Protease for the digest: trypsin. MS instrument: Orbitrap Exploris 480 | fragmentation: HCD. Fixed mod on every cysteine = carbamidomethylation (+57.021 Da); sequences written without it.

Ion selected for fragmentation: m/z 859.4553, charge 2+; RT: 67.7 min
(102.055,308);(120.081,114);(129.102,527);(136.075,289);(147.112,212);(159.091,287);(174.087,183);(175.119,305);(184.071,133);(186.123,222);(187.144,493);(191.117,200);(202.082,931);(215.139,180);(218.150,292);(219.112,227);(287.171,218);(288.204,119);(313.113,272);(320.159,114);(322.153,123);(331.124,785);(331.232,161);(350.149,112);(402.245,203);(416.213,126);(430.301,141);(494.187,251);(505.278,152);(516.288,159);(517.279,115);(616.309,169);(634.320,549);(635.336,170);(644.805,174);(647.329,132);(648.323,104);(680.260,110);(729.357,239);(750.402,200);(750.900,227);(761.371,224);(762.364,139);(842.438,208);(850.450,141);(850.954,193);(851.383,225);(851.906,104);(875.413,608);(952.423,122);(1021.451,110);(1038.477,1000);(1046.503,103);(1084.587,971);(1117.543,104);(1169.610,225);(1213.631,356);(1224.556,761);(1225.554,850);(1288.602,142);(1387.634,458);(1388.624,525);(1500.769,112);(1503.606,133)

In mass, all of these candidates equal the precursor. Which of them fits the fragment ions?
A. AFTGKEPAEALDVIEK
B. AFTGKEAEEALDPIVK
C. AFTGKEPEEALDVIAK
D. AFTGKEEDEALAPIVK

Answer: C
Looking at matched b and y ions, we get 8 for A, 8 for B, 14 for C and 8 for D.

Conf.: 99%
Peak annotations:
102.055 → imm. E
120.081 → imm. F
129.102 → y1-H2O
147.112 → y1
191.117 → a2
218.150 → y2
219.112 → b2
287.171 → int. TGK
320.159 → b3
331.232 → y3
416.213 → int. TGKE
430.301 → y4
505.278 → b5
616.309 → b6-H2O
634.320 → b6
644.805 → b12²⁺
750.402 → y14²⁺
750.900 → y14²⁺ M+1
850.450 → prec-H2O²⁺
850.954 → prec-H2O²⁺ M+1
1084.587 → y10
1213.631 → y11
1288.602 → b12
1500.769 → b14
Another precursor seems to contribute: NSEYWYNNMNNIR, 2+, precursor 859.37. Ions: y1 175.119, b2 202.082, y2 288.204, b3 331.124, y3 402.245, b4 494.187, y4 516.288, y5 647.329, y6 761.371, y7 875.413, y8 1038.477, y9 1224.556